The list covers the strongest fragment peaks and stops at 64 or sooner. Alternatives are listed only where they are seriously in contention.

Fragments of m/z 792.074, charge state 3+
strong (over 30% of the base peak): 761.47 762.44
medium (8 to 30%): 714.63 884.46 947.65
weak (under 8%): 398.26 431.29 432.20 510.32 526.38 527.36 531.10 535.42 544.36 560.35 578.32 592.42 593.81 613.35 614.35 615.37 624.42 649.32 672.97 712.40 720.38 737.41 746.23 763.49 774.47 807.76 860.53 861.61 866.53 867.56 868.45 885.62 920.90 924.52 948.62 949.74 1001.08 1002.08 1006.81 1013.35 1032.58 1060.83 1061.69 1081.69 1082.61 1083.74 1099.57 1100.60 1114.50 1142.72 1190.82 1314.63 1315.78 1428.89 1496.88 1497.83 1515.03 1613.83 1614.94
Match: TFFNNLFSQSQLSVPEFLQK (high)
Chemical formula: C111H164N26O32 | Calculated monoisotopic mass: 2373.2005 Da | Backbone bonds with an ion: 9 of 19 | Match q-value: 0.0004 | Neutral mass: 2373.200 Da | Order taken from the database: T1-N5, S8-Q9, S10-Q11, P15-E16, F17-K20
Peaks accounted for: 535.42 y4; 624.42 b5; 714.63 b12++; 720.38 b6-NH3; 737.41 b6; 746.23 y13++; 761.47 y6; 762.44 y6 isotope; 860.53 y7; 861.61 y7 isotope; 866.53 b7-H2O; 884.46 b7; 885.62 b7 isotope; 947.65 y8; 948.62 y8 isotope; 1099.57 b9; 1100.60 b9 isotope; 1314.63 b11; 1315.78 b11 isotope; 1613.83 b14; 1614.94 b14 isotope

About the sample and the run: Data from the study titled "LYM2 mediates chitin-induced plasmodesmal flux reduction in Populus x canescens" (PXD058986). Organism(s): Populus tremula x Populus alba. The sample: strain: INRA 717-1B4; material: leaf; extract: chitin bead affinity pull-down, SDS-PAGE gel slice in-gel tryptic digest. Digestion: trypsin. Run on LTQ Orbitrap Velos. MS2 resolution: low (0.5 m/z tolerance).